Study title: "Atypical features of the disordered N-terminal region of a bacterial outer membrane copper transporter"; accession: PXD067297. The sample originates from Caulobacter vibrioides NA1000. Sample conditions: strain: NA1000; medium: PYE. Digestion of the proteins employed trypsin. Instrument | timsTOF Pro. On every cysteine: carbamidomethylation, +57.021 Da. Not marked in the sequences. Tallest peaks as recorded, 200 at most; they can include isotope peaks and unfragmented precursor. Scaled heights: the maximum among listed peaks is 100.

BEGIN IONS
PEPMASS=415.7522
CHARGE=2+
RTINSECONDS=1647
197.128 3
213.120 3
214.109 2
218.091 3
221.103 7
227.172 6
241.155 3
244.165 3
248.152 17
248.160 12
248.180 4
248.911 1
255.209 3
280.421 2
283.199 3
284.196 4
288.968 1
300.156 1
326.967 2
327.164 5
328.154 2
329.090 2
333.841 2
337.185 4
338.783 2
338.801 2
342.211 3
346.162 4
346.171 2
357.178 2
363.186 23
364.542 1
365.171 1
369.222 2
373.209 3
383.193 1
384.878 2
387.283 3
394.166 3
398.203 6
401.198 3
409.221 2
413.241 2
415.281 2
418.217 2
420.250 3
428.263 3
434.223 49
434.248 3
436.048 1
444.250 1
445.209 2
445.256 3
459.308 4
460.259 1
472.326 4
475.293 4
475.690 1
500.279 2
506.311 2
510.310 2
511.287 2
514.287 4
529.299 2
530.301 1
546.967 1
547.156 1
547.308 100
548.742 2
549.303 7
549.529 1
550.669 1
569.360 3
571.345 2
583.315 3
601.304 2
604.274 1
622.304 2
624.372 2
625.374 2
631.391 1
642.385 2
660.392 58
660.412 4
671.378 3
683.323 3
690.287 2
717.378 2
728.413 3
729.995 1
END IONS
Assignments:
248.160	y2+
363.186	y3+
434.223	y4+
547.308	y5+
660.392	y6+
284.196	b3+
346.162	y3-NH3+
529.299	y5-H2O+
642.385	y6-H2O+
300.156	LAD internal
413.241	ILAD internal
530.301	y5-H2O+ isotope
Sequence: GLILADTK
Reliability: confident
Modifications: none | Molecular formula: C37H67N9O12 | Mass error: -1.3 ppm | Share of listed intensity explained: 55% | Taxon: Caulobacter vibrioides